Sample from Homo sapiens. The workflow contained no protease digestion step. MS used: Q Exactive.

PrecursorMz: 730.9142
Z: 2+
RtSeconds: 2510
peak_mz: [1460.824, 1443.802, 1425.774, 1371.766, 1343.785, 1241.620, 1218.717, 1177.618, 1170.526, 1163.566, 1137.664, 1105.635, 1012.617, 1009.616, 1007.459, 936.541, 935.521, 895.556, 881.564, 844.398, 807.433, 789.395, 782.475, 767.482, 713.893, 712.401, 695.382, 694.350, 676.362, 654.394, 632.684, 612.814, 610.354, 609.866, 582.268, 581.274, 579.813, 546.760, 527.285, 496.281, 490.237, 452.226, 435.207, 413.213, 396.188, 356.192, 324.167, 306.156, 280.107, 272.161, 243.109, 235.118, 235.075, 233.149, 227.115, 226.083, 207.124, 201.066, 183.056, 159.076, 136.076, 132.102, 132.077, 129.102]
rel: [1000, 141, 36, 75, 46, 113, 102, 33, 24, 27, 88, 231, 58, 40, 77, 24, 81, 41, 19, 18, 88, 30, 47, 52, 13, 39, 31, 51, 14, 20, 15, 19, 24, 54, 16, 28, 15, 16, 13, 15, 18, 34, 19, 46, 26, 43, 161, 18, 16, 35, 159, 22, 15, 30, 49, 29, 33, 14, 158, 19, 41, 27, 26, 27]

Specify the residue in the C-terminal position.
A (alanine).

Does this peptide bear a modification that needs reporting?
None to report.

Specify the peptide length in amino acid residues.
It has 13 residues.

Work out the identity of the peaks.
y2: 227.115
y3: 324.167
y4: 452.226
y5: 581.274
y6: 694.350
y7: 807.433
y8: 935.521
y10: 1105.635
y11: 1218.717
y11²⁺: 609.866
b2: 243.109
b3: 356.192
b4: 413.213
b6: 654.394
b7: 767.482
b9: 1009.616
b10: 1137.664
b12: 1371.766
y3-H2O: 306.156
y4-NH3: 435.207
b2-NH3: 226.083
b4-NH3: 396.188
a12: 1343.785
prec: 1460.824

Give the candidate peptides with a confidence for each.
NQIGLKILEQPHA
Est. probability: 0.99

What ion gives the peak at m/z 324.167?
Ion: y3. m/z: 324.167. Corresponds to the last 3 residues (PHA), charge 1+.

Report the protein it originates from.
Ubiquitin carboxyl-terminal hydrolase CYLD (CYLD, Q9NQC7), residues 68 to 80.

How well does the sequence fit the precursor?
The calculated m/z equals 730.9146; accordingly, the error equals -0.6 ppm.

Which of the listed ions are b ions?
b2, b3, b4, b6, b7, b9, b10 and b12.